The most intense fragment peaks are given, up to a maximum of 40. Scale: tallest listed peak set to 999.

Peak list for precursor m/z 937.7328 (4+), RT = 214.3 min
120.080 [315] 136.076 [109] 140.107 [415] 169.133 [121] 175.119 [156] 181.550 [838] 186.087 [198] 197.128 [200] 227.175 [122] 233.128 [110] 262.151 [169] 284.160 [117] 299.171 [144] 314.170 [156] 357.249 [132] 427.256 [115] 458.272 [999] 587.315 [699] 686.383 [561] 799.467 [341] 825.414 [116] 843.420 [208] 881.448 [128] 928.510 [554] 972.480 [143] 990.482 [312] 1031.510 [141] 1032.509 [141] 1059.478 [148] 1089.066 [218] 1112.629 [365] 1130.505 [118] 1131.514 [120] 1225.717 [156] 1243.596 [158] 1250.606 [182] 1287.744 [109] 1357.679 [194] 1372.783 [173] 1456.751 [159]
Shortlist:
  GQLTTDQVFPYPSVLNEEQTQFLK(+56.03)ELVEPVSR (confidence 0.40)
  something unlisted (confidence 0.60)
Precursor neutral mass: 3746.902 Da
Annotation: y1 = 175.119, y2 = 262.151, y4 = 458.272, y5 = 587.315, y6 = 686.383, y7 = 799.467, y8 = 928.510, y9 = 1112.629, y10 = 1225.717, y11 = 1372.783, b2 = 186.087, b3 = 299.171, b8 = 843.420, b9 = 990.482, b11 = 1250.606, b8-H2O = 825.414, b9-H2O = 972.480, internal-PV-CO = 169.133, internal-PV = 197.128, internal-PSV = 284.160, internal-K(+56.03)E = 314.170, internal-LK(+56.03)E = 427.256, imm F = 120.080, imm Y = 136.076

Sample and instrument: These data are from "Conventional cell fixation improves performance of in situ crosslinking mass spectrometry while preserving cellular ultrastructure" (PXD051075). The study's record names Escherichia coli and Homo sapiens. Experimental condition: strain: A549; material: cells; treatment: 4% formaldehyde fixation; dose: 1 mM labeling reagent; time: 30 min labeling; medium: Ham's F-12K with 10% FBS. Digestion was done with trypsin. Measured on Orbitrap Eclipse (HCD).